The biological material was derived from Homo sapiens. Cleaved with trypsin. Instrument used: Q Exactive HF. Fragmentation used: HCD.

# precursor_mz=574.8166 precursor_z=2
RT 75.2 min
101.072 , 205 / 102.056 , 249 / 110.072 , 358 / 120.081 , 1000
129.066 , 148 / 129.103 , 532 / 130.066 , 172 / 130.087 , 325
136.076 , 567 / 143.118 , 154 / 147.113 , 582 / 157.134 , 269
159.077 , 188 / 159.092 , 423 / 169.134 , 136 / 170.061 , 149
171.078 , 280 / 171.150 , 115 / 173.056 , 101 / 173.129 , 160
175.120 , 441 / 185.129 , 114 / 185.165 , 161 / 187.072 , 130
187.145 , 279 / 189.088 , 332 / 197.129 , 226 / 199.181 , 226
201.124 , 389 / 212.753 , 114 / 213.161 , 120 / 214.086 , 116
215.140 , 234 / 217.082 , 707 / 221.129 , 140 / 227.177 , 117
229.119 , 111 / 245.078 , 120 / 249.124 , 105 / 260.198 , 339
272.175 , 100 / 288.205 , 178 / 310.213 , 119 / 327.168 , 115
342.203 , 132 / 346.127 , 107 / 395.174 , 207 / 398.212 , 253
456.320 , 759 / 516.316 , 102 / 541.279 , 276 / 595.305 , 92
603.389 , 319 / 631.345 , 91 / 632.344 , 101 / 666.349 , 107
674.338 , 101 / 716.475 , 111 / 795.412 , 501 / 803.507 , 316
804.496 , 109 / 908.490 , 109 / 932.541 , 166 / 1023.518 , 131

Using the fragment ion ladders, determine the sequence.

The precursor at m/z 574.8166, charge 2+, has a neutral mass of 1147.619 Da.

The y-ion series, read from the C-terminus, with a start of 19.018 (water plus a proton):
y1 147.113: +128.095 = K
y2 260.198: +113.085 = L/I
y4 456.320: +196.122 = tentatively P + V, order unknown
y5 603.389: +147.069 = F
y6 716.475: +113.086 = L/I
y7 803.507: +87.032 = S
y8 932.541: +129.034 = E
Delta (MH+ - last y): 216.08 = tentatively C + L/I, or D + T, or E + S, order unknown

The b series is read from the N-terminus and starts from a proton (1.007):
b2 217.082: +216.075 = tentatively C + L/I, or D + T, or E + S, order unknown
b3 346.127: +129.045 = E

The steps fix [gap 216.075]ESLF[gap 196.122]LK, where a mass stands for residues that they leave open. Leu and Ile weigh the same, so both are written L.

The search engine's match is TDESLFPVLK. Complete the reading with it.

216.075: TD, 216.075 by calculation
196.122: PV, 196.121 by calculation
Calculated mass 1147.612 Da; observed 1147.619 Da.

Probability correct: 0.99
Marked peaks: 102.06 (imm(E)) | 120.08 (imm(F)) | 129.10 (y1-H2O) | 130.09 (y1-NH3) | 147.11 (y1) | 189.09 (a2) | 217.08 (b2) | 260.20 (y2) | 310.21 (int. PVL) | 346.13 (b3) | 456.32 (y4) | 603.39 (y5) | 716.48 (y6) | 803.51 (y7) | 932.54 (y8)